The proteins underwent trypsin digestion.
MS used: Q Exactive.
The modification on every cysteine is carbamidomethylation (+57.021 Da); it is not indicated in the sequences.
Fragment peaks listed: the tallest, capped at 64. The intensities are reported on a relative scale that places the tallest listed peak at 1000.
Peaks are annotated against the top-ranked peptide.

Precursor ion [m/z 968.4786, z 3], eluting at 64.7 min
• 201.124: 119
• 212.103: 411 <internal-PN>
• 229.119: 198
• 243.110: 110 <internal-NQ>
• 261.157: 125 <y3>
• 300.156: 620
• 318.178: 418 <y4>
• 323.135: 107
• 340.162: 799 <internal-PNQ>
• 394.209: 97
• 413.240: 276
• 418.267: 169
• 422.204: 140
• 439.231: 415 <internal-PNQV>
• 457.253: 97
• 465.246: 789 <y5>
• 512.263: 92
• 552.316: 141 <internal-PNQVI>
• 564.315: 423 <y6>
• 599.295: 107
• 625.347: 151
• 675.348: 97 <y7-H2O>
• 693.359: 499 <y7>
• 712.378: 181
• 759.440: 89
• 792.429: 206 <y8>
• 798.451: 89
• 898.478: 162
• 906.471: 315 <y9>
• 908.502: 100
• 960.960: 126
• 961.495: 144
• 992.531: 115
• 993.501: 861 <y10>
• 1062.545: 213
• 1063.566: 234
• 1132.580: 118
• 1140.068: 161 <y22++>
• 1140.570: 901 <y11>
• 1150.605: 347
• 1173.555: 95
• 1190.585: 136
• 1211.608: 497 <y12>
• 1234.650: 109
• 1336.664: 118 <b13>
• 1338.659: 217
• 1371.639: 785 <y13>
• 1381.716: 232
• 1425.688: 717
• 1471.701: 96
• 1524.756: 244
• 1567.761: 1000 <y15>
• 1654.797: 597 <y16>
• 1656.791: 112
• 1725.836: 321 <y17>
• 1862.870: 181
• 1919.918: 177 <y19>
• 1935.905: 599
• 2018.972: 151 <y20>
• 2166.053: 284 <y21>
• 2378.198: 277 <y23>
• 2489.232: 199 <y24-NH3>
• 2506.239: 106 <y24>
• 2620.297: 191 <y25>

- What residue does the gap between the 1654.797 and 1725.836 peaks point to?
  Difference 71.039, in line with alanine (A) (residue mass 71.037).

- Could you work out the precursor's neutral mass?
  2902.414 Da, obtained as 3 × (m/z − 1.00728).

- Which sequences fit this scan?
  GEPNQVIFVGHASPVCAFSNVEVFGGGK
Chance of being right: 99%
Further peaks fit a co-eluting peptide: DIALVSFETSDNNITVAK (2+), giving b2 229.12, b3 300.16, b4 413.24, y4 418.27, y7 759.44, y9 961.50, y10 1062.55, y12 1338.66, y13 1425.69, y14 1524.76